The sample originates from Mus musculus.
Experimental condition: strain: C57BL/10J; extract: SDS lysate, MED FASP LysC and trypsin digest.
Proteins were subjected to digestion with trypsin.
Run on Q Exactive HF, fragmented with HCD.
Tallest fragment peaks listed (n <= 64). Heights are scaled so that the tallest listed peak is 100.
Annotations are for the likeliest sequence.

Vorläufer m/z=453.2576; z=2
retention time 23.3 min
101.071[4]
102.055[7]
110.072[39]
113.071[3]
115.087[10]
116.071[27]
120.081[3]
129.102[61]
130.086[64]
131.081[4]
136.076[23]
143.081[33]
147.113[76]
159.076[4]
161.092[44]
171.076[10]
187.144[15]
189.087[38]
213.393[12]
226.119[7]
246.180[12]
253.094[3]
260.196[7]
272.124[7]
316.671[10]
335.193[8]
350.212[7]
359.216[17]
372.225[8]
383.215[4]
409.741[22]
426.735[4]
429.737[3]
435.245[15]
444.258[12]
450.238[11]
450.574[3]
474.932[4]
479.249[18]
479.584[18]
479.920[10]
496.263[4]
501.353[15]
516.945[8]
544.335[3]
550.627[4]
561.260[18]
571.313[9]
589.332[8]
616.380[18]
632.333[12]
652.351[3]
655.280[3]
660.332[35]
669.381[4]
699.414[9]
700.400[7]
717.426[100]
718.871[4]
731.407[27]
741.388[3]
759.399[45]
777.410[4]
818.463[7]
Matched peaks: y1 +K 147.113 | y2 +V 246.180 | y4 +RV 501.353 | y5 +D 616.380 | y6 +T 717.426 | y6^2 359.216 | y7^2 +T 409.741 | b2 +ST 189.087 | b5 +TDR 561.260 | b6 +V 660.332 | b7 +V 759.399 | y1-18 129.102 | y1-17 130.086 | y6-18 699.414 | y6-17 700.400 | y6-18^2 350.212 | b2-18 171.076 | b3-18 272.124 | b7-18 741.388 | a2 161.092 | a6 632.333 | a7 731.407
Suggested sequence: STTDRVVK
Estimated confidence: 99%
PTMs: none; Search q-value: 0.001; Protein match: Protein phosphatase 3 catalytic subunit alpha (Ppp3ca, P63328); Position in protein: 12-19; Taxon: Mus musculus; Peptide ends: one end was not made by the enzyme